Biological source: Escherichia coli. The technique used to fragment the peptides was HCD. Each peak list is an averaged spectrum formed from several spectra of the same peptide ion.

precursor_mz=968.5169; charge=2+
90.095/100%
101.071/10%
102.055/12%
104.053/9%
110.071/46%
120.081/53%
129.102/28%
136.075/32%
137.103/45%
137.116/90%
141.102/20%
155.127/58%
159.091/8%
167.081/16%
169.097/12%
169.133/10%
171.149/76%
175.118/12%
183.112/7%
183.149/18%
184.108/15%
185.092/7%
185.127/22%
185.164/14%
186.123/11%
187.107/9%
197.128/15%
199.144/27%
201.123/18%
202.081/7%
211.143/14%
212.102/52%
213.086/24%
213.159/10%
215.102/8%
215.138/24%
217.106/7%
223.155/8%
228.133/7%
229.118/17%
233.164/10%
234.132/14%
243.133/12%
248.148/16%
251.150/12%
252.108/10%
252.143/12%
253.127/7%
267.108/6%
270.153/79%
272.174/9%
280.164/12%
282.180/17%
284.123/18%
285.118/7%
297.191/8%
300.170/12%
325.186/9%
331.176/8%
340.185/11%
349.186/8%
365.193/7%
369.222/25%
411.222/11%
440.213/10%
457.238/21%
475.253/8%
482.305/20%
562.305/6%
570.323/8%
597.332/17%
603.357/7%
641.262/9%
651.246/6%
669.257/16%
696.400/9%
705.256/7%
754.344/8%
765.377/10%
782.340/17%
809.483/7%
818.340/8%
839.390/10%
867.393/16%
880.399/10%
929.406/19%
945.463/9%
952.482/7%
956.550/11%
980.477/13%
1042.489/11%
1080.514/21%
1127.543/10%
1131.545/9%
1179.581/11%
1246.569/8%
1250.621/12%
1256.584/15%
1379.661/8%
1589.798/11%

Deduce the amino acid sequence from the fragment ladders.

Precursor m/z 968.5169 at 2+ works out to 1935.019 Da neutral mass.

y ions in order from the C-terminus, measured from water plus a proton (19.018):
y1 155.127: +136.109 = K(+8.01)
y2 270.153: +115.026 = D
y3 369.222: +99.069 = V
y4 482.305: +113.083 = L/I
y5 597.332: +115.027 = D
y6 696.400: +99.068 = V
y7 809.483: +113.083 = L/I
y8 956.550: +147.067 = F
Remainder from the last y ion to MH+: 979.48 = an unresolved gap

b ions in order from the N-terminus, measured from a proton (1.007):
b2 199.144: +198.137 = possibly V + V
b? 867.393: +668.249 = an unresolved gap
b? 980.477: +113.084 = L/I
b? 1127.543: +147.066 = F

Putting the steps together: <gap 198.137><gap 668.249>LFLVDLVDK[Label:13C(6)15N(2)]. This is not a full sequence. Any L could be I.

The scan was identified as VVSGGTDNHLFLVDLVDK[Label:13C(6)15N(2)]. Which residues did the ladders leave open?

VV weighs 198.137, for the gap of 198.137.
SGGTDNH weighs 668.251, for the gap of 668.249.
Calculated mass 1935.019 Da; observed 1935.019 Da.

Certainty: 99%
Marked peaks: 110.071 H immonium, 120.081 F immonium, 137.116 y1-H2O, 155.127 y1, 171.149 a2, 199.144 b2, 202.081 SGG internal, 252.143 y2-H2O, 253.127 y2-NH3, 270.153 y2, 325.186 b4-H2O, 365.193 NHL internal, 369.222 y3, 475.253 FLVD internal, 482.305 y4, 597.332 y5, 696.400 y6, 809.483 y7, 839.390 a9, 867.393 b9, 952.482 a10, 956.550 y8, 980.477 b10, 1127.543 b11